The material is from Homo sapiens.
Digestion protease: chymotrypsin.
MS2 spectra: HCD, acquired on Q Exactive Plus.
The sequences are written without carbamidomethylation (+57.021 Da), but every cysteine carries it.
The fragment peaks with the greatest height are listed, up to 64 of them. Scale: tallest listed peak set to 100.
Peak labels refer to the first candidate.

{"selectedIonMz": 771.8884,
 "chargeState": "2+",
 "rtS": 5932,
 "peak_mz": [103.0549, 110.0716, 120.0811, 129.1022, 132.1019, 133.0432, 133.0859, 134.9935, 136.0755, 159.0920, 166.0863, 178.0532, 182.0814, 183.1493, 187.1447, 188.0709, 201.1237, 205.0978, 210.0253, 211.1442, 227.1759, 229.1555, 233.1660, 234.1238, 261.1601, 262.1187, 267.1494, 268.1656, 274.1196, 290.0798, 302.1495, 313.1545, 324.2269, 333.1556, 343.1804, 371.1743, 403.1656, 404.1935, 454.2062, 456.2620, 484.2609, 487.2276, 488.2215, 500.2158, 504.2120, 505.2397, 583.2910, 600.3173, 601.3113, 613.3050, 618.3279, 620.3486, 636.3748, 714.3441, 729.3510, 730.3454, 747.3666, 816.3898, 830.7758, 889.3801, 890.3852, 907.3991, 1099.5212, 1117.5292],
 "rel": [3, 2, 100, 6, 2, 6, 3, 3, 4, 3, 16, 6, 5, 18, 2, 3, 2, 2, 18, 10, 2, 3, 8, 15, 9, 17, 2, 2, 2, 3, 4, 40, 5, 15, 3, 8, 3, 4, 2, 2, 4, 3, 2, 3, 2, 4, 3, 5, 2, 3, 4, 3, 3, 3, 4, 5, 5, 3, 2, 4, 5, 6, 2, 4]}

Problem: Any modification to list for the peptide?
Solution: No, nothing to report.

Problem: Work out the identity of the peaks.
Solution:
m/z 120.0811: imm. F
m/z 133.0432: imm. C(cam)
m/z 166.0863: y1
m/z 183.1493: int PI-CO
m/z 211.1442: int PI
m/z 227.1759: int II
m/z 233.1660: int IF-CO
m/z 234.1238: a2
m/z 261.1601: int IF
m/z 262.1187: b2
m/z 290.0798: int EC
m/z 313.1545: y2
m/z 324.2269: int PII
m/z 333.1556: b3
m/z 371.1743: int CPI
m/z 403.1656: int LEC
m/z 404.1935: b4
m/z 484.2609: int CPII
m/z 487.2276: b5-H2O
m/z 500.2158: int LECP
m/z 504.2120: int TLEC
m/z 505.2397: b5
m/z 600.3173: b6-H2O
m/z 618.3279: b6
m/z 636.3748: y5
m/z 729.3510: b7-H2O
m/z 730.3454: b7-NH3
m/z 747.3666: b7
m/z 889.3801: b8-H2O
m/z 907.3991: b8
m/z 1099.5212: b10-H2O
m/z 1117.5292: b10

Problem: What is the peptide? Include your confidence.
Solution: NFAATLECPIIFF
Reliability: 0.99
Could also be: nothing close

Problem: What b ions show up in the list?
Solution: b2, b3, b4, b5, b6, b7, b8 and b10.

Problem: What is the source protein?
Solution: 2-oxoisovalerate dehydrogenase subunit alpha, mitochondrial (BCKDHA, P12694), residues 251 to 263.